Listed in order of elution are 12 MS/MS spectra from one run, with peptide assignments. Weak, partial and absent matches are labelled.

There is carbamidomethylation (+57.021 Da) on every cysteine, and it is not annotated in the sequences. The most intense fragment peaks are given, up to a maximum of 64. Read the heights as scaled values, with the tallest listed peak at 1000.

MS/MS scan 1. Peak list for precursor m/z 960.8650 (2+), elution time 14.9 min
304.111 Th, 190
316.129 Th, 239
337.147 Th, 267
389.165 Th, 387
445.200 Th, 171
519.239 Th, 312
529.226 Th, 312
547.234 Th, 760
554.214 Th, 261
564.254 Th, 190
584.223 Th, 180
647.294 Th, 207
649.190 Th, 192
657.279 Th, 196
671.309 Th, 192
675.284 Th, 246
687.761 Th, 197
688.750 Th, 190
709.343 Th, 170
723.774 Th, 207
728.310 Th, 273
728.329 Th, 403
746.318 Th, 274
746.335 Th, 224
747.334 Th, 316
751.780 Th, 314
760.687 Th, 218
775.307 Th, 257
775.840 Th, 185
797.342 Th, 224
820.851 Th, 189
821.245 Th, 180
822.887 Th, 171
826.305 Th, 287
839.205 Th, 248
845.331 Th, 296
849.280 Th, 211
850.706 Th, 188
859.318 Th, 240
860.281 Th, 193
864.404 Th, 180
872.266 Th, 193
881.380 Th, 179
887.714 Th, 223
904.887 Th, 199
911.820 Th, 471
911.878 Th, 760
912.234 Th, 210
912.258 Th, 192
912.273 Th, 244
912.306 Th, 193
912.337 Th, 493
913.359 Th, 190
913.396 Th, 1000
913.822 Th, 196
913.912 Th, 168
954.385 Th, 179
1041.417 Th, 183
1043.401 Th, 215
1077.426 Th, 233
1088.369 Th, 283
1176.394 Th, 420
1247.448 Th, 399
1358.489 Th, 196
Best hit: SSVDSAQASDM(ox)GGES(ph)PGSR, 75%; else SSVDSAQASDM(ox)GGESPGS(ph)R, 15%
Positional isomers that this scan does not fully resolve.
Precursor neutral mass: 1919.715 Da
Explained peaks (best match):
389.165 → b4
519.239 → a6
529.226 → b6-H2O
547.234 → b6
647.294 → a7
657.279 → b7-H2O
671.309 → y7-H3PO4
675.284 → b7
746.335 → b8
775.307 → y16-H3PO4(2+)
826.305 → y8
911.878 → precursor-H3PO4(2+)
1088.369 → y10

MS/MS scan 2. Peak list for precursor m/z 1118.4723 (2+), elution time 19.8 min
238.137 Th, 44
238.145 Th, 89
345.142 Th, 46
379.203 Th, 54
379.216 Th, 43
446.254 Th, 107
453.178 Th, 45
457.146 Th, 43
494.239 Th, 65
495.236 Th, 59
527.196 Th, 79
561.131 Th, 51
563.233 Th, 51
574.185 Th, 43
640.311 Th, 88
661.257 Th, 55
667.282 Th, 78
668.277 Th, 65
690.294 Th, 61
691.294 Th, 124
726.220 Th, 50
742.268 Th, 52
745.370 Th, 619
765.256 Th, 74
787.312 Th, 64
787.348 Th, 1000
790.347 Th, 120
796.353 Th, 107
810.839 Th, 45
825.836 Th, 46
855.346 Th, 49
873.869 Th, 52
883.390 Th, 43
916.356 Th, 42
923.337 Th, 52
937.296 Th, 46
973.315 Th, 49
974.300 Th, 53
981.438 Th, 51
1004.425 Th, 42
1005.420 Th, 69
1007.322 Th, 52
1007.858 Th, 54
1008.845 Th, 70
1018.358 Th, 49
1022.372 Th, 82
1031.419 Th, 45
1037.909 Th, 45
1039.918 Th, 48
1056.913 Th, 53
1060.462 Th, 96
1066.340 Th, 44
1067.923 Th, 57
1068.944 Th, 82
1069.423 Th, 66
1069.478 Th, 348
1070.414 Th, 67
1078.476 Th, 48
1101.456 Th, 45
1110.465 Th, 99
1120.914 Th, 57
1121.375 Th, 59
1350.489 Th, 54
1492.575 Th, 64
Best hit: VHAADSSQSES(ph)PSQPSDADIK, 40%; else VHAADSSQSESPS(ph)QPSDADIK, 10%
Positional isomers that this scan does not fully resolve.
Precursor neutral mass: 2234.930 Da
Explained peaks (best match):
345.142 → internal-QSE
379.203 → b4
446.254 → y4
494.239 → b5
668.277 → y12-H2O(2+)
745.370 → y7
796.353 → b8
883.390 → b9
1068.944 → y20(2+)
1069.478 → precursor-H3PO4(2+)

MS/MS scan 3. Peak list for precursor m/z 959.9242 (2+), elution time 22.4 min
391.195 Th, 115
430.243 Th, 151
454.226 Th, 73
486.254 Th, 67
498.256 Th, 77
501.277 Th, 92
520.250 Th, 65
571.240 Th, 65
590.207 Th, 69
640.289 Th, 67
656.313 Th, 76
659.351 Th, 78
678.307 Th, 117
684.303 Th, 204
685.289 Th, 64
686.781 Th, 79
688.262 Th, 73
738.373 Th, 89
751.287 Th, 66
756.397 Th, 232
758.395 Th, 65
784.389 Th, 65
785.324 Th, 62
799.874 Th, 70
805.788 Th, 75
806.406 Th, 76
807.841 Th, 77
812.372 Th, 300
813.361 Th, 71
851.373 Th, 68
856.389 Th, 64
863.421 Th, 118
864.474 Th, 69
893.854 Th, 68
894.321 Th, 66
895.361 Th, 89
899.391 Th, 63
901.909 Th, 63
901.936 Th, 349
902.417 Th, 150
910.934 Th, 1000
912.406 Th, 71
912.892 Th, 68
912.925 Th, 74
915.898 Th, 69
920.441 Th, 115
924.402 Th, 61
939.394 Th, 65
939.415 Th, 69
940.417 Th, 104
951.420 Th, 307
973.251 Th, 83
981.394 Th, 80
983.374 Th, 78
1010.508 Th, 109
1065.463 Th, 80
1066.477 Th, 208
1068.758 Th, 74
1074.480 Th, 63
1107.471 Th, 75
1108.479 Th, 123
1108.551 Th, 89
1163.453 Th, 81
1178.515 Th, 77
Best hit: AAFQEHGAPSS(ph)PGTAPASR, 75%; else AAFQEHGAPS(ph)SPGTAPASR, 10%
Positional isomers that this scan does not fully resolve.
Precursor neutral mass: 1917.834 Da
Explained peaks (best match):
430.243 → y4
501.277 → y5
656.313 → a6
659.351 → y7
684.303 → b6
756.397 → y8
785.324 → b16-NH3(2+)
812.372 → b8
910.934 → precursor-H3PO4(2+)
915.898 → y18-NH3(2+)
924.402 → y18(2+)
951.420 → precursor-NH3(2+)
1065.463 → b11-H3PO4
1107.471 → y11
1163.453 → b11
1178.515 → y12

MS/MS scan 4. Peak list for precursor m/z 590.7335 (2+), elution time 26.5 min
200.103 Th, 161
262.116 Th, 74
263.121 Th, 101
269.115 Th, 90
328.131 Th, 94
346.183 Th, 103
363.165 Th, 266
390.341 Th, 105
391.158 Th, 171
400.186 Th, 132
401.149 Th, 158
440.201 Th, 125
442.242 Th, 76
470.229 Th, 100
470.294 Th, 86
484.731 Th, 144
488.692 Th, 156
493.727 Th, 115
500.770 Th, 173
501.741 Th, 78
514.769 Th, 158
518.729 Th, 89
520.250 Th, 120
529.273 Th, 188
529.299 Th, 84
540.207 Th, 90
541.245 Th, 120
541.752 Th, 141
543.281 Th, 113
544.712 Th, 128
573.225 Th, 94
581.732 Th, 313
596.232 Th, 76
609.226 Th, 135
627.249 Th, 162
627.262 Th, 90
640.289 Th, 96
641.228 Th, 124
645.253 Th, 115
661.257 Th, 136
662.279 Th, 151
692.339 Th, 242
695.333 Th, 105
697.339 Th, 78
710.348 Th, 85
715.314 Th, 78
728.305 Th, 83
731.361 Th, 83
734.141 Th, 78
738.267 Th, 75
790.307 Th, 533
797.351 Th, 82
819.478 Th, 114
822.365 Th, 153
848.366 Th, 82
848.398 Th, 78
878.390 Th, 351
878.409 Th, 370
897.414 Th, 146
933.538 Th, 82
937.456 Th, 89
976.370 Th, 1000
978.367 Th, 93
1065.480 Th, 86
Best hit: GFGEYSRS(ph)PT, 50%; else GFGEYSRSPT(ph), 45%
Positional isomers that this scan does not fully resolve.
Precursor neutral mass: 1179.452 Da
Explained peaks (best match):
262.116 → b3
363.165 → a4
391.158 → b4
442.242 → y4-H3PO4
488.692 → y8(2+)
529.273 → y5-H3PO4
540.207 → y4
581.732 → precursor-H2O(2+)
627.249 → y5
692.339 → y6-H3PO4
790.307 → y6
797.351 → b7
878.390 → y8-H3PO4
976.370 → y8

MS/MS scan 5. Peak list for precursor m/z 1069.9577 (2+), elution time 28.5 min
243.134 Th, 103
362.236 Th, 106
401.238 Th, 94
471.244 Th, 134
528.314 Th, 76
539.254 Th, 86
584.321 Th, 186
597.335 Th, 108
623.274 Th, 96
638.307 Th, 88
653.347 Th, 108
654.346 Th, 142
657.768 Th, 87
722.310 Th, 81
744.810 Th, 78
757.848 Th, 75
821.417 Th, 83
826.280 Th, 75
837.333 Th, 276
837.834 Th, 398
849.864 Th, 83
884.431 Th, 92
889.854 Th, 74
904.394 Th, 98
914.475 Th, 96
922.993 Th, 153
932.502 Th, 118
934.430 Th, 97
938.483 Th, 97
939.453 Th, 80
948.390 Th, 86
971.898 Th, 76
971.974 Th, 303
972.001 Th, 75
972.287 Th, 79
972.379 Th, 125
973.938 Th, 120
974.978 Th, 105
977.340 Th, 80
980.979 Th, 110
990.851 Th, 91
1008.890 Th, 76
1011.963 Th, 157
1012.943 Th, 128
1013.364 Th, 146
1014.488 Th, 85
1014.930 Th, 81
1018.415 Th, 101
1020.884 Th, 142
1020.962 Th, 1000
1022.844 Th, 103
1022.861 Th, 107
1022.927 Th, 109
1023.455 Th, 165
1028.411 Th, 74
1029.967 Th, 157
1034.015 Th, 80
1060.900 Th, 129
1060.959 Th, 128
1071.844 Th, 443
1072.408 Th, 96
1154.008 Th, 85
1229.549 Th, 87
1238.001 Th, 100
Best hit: IEEVLSPEGS(ph)PS(ph)KSPS(ph)KK, 10%; else IEEVLS(ph)PEGS(ph)PSKSPS(ph)KK, 10%; else IEEVLS(ph)PEGS(ph)PSKS(ph)PSKK, 5%; else IEEVLSPEGS(ph)PS(ph)KS(ph)PSKK, 5%
Positional isomers that this scan does not fully resolve.
Precursor neutral mass: 2137.901 Da
Explained peaks (best match):
243.134 → b2
471.244 → b4
528.314 → y5-H3PO4
539.254 → y4
584.321 → b5
653.347 → b6-H2O
1020.962 → precursor-H3PO4(2+)
1060.959 → precursor-H2O(2+)

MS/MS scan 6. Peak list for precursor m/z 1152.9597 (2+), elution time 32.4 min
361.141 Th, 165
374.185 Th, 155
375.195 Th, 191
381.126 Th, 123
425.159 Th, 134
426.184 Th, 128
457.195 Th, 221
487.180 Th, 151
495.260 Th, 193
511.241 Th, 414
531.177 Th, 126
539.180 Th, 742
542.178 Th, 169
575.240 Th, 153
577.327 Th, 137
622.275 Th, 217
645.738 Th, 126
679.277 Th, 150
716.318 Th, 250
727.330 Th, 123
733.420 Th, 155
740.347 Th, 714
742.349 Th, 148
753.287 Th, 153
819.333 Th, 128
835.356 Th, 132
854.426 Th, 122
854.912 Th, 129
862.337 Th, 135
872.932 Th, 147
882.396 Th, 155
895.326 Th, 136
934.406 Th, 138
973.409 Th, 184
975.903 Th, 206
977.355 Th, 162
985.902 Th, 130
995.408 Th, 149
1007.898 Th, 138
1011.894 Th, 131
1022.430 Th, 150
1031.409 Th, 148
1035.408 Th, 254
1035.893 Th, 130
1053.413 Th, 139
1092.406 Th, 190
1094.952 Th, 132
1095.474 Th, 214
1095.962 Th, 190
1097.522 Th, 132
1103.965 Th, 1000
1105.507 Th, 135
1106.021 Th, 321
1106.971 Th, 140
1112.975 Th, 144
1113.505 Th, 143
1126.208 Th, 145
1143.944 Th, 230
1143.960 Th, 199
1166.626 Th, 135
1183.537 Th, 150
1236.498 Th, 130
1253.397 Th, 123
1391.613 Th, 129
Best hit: KQS(ph)DSSTYDCEAITQHHAF, 35%; else KQSDS(ph)STYDCEAITQHHAF, 20%; else KQSDSS(ph)TYDCEAITQHHAF, 20%; else KQSDSST(ph)YDCEAITQHHAF, 15%
Positional isomers that this scan does not fully resolve.
Precursor neutral mass: 2303.905 Da
Explained peaks (best match):
374.185 → y3
511.241 → y4
539.180 → b4
622.275 → y5-NH3
716.318 → b7-H3PO4
740.347 → y6
975.903 → y17-H3PO4(2+)
977.355 → b8
985.902 → b17-H3PO4(2+)
1092.406 → b9
1103.965 → precursor-H3PO4(2+)
1143.960 → precursor-H2O(2+)

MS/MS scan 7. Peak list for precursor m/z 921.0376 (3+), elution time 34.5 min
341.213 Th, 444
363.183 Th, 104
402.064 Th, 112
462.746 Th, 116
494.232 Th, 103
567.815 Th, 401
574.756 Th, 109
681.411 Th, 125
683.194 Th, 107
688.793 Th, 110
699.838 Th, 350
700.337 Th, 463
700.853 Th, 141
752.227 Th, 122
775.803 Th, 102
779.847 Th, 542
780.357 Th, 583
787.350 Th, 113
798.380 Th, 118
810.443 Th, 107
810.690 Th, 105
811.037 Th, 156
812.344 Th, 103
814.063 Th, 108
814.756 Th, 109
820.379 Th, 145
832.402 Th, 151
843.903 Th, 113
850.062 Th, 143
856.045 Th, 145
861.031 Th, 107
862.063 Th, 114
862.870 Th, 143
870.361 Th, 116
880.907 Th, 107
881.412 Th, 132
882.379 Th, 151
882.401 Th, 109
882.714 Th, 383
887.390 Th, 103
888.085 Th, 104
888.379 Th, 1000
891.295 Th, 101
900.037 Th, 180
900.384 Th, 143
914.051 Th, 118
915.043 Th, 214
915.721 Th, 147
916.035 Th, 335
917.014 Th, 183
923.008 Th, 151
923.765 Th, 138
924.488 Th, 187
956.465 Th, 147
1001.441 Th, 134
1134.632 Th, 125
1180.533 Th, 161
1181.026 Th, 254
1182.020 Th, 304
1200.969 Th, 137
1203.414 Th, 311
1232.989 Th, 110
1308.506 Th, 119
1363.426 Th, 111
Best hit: M(ox)SS(ph)PPSS(ph)PQKCPS(ph)PINEHNGLIK, 50%; else M(ox)S(ph)SPPSS(ph)PQKCPS(ph)PINEHNGLIK, 15%; else M(ox)SS(ph)PPS(ph)SPQKCPS(ph)PINEHNGLIK, 15%
Positional isomers that this scan does not fully resolve.
Precursor neutral mass: 2760.091 Da
Explained peaks (best match):
462.746 → y8(2+)
494.232 → internal-INEH
567.815 → y10(2+)
681.411 → y6
699.838 → y12(2+)
700.337 → y12(2+) M+1
752.227 → b7-H3PO4
779.847 → y13(2+)
787.350 → y20(3+)
810.443 → y7
843.903 → y14(2+)
888.379 → precursor-H3PO4(3+)
915.043 → precursor-H2O(3+)
924.488 → y8
956.465 → y16(2+)
1134.632 → y10
1180.533 → y20(2+)
1181.026 → y20(2+) M+1
1203.414 → b10
1363.426 → b11

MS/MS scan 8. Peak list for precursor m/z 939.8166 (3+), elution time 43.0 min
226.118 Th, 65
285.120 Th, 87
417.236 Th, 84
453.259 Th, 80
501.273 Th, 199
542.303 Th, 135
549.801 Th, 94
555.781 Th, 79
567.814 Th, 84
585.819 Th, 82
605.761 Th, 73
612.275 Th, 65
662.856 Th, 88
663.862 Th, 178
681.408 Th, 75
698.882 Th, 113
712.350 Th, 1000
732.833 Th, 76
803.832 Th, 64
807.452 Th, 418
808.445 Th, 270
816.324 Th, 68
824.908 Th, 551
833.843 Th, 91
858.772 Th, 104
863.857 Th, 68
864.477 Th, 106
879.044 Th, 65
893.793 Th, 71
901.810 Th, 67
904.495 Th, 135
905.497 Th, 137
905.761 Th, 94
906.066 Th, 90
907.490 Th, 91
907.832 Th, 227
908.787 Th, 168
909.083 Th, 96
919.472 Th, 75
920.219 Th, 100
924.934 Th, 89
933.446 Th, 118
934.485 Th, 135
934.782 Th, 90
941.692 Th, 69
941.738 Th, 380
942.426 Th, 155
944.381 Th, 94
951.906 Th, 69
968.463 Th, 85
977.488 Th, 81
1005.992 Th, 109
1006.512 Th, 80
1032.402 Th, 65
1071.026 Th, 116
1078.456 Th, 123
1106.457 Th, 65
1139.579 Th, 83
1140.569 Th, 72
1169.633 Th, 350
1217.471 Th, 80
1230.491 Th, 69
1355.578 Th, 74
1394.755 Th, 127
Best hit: AATAARPPAPPPAPQPPS(ph)PTPSPPRPTL, 40%; else AATAARPPAPPPAPQPPSPT(ph)PSPPRPTL, 30%; else AATAARPPAPPPAPQPPSPTPS(ph)PPRPTL, 15%
Positional isomers that this scan does not fully resolve.
Precursor neutral mass: 2816.428 Da
Explained peaks (best match):
226.118 → b3-H2O
501.273 → b11(2+)
542.303 → b6
549.801 → b12(2+)
712.350 → y13(2+)
807.452 → b9
824.908 → y15(2+)
858.772 → y25(3+)
864.477 → y8
904.495 → b10
905.497 → b10 M+1
968.463 → b20-H2O(2+)
977.488 → b20(2+)
1005.992 → y19(2+)
1169.633 → b13
1394.755 → b15

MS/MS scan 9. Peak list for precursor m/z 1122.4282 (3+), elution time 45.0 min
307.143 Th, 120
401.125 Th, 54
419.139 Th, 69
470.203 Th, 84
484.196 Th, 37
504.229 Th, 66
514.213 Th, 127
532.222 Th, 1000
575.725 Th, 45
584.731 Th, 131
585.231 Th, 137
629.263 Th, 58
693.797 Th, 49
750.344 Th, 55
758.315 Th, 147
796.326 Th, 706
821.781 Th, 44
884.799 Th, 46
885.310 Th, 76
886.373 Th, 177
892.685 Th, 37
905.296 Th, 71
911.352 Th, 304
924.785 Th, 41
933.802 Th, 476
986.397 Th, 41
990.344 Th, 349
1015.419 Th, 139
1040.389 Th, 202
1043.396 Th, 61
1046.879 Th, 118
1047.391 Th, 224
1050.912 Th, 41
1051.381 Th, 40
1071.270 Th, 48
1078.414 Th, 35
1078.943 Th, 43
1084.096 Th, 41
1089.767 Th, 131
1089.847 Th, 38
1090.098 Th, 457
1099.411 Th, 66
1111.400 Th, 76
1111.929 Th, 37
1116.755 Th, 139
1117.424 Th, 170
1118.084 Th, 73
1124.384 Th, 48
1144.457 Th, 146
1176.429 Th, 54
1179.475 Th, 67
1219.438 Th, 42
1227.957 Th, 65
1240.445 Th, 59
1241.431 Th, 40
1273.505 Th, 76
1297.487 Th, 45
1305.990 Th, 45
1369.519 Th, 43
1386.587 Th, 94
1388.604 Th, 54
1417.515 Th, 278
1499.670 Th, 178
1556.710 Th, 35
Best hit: SESDLPEQEEEILGS(ph)DDDEQEDPNDYCK, 99%
Modified residues: phosphorylation on S15
Precursor neutral mass: 3364.263 Da
Explained peaks:
307.143 → y2
401.125 → b4-H2O
419.139 → b4
470.203 → y3
504.229 → a5
514.213 → b5-H2O
532.222 → b5
575.725 → y9-H2O(2+)
584.731 → y9(2+)
585.231 → y4
758.315 → b7
796.326 → y6
821.781 → y13(2+)
884.799 → y15-H3PO4(2+)
886.373 → b8
905.296 → y14(2+)
911.352 → y7
924.785 → y15-H2O(2+)
933.802 → y15(2+)
990.344 → y16(2+)
1015.419 → b9
1040.389 → y8
1046.879 → y17(2+)
1089.767 → precursor-H3PO4(3+)
1090.098 → precursor-H3PO4(3+) M+1
1111.400 → y18(2+)
1116.755 → precursor-NH3(3+)
1144.457 → b10
1240.445 → y20(2+)
1273.505 → b11
1297.487 → y10
1386.587 → b12
1417.515 → y23(2+)
1499.670 → b13
1556.710 → b14

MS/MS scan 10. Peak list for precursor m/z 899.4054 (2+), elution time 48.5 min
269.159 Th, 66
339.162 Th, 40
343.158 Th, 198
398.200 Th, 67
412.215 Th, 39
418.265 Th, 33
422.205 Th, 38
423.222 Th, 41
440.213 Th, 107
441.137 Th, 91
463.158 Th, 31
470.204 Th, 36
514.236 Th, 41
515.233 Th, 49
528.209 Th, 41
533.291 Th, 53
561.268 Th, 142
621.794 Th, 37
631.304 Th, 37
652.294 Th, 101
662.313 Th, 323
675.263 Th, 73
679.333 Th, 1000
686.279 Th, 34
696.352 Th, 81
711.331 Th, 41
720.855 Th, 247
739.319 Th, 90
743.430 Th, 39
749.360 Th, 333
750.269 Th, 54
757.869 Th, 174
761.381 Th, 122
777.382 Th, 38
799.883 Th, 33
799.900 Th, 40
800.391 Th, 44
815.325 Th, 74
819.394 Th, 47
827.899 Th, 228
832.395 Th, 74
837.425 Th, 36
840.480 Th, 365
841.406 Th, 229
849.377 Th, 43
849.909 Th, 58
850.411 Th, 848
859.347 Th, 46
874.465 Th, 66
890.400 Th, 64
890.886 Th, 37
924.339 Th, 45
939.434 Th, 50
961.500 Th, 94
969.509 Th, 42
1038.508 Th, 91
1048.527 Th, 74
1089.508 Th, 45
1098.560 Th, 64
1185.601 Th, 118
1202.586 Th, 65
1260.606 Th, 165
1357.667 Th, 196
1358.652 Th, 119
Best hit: TTGT(ph)PPDSSLVTYELH, 98%
Modified residues: phosphorylation on T4
Precursor neutral mass: 1796.796 Da
Explained peaks:
269.159 → y2
343.158 → b4-H3PO4
398.200 → y3
440.213 → b5-H3PO4
441.137 → b4
561.268 → y4
652.294 → b7-H3PO4
662.313 → y5
679.333 → y12(2+)
720.855 → y13-H3PO4(2+)
739.319 → b8-H3PO4
749.360 → y14-H3PO4(2+)
750.269 → b7
761.381 → y6
799.883 → y15-H3PO4(2+)
800.391 → y15-H3PO4(2+) M+1
850.411 → precursor-H3PO4(2+)
874.465 → y7
890.400 → precursor-H2O(2+)
890.886 → precursor-NH3(2+)
924.339 → b9
939.434 → b10-H3PO4
961.500 → y8
1038.508 → b11-H3PO4
1048.527 → y9
1260.606 → y11
1357.667 → y12

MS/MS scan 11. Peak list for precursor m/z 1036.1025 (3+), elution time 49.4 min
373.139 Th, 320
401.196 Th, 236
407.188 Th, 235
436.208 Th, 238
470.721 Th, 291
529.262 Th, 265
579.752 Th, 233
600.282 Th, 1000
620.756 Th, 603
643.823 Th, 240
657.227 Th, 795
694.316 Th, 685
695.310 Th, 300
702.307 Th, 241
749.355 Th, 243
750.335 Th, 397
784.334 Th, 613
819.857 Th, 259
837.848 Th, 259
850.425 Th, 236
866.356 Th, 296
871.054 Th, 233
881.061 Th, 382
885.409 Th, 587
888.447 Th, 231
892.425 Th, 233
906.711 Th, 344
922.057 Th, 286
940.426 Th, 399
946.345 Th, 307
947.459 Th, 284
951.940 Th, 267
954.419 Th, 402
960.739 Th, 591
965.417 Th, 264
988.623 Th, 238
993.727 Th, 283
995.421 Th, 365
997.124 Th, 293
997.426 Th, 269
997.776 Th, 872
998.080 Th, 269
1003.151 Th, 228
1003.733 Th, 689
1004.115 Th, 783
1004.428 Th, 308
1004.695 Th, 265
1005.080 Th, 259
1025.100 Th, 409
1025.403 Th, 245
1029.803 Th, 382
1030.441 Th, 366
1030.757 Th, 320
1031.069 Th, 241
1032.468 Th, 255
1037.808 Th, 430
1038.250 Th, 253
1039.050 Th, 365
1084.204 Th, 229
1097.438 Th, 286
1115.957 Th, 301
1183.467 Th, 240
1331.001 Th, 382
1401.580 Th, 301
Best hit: no confident match
Precursor neutral mass: 3105.286 Da

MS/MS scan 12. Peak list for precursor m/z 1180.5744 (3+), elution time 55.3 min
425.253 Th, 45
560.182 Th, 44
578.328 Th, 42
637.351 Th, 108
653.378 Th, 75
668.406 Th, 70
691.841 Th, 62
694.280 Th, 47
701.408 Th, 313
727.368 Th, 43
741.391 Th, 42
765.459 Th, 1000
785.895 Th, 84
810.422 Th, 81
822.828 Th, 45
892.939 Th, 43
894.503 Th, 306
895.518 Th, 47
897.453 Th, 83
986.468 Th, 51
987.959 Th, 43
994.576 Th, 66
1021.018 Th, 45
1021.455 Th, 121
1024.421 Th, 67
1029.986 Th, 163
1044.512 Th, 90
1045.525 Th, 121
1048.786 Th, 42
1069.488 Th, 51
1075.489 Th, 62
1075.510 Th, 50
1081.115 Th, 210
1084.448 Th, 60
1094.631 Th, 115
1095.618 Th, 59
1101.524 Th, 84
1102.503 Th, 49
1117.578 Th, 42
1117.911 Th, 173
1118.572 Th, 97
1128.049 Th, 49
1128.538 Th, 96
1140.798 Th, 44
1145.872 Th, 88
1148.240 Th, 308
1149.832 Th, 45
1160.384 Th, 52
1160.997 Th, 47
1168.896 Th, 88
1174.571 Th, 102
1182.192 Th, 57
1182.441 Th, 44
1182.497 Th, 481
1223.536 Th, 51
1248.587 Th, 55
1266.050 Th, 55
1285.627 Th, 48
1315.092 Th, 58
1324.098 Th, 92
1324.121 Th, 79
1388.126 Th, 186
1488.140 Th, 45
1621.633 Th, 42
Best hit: RGPLSQNGSFGPSPVSGGECS(ph)PPLTVEPPVRPLS, 80%; else RGPLSQNGSFGPSPVS(ph)GGECSPPLTVEPPVRPLS, 10%
Positional isomers that this scan does not fully resolve.
Precursor neutral mass: 3538.701 Da
Explained peaks (best match):
637.351 → internal-PPLTVE
668.406 → y6
691.841 → b14(2+)
701.408 → y13(2+)
741.391 → b15(2+)
765.459 → y7
810.422 → b8
894.503 → y8
897.453 → b9
986.468 → b20(2+)
1021.455 → y19-NH3(2+)
1029.986 → y19(2+)
1044.512 → b10
1069.488 → b22-H3PO4(2+)
1094.631 → y10
1101.524 → b11
1128.049 → y21(2+)
1128.538 → y33(3+)
1174.571 → precursor-H2O(3+)
1223.536 → b24(2+)
1248.587 → y24(2+)
1285.627 → b13
1315.092 → b26-NH3(2+)
1388.126 → b27(2+)

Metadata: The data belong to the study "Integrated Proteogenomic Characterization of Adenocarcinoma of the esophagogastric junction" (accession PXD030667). Species sampled: Homo sapiens. enzyme=trypsin. Instrument of acquisition: autoflex.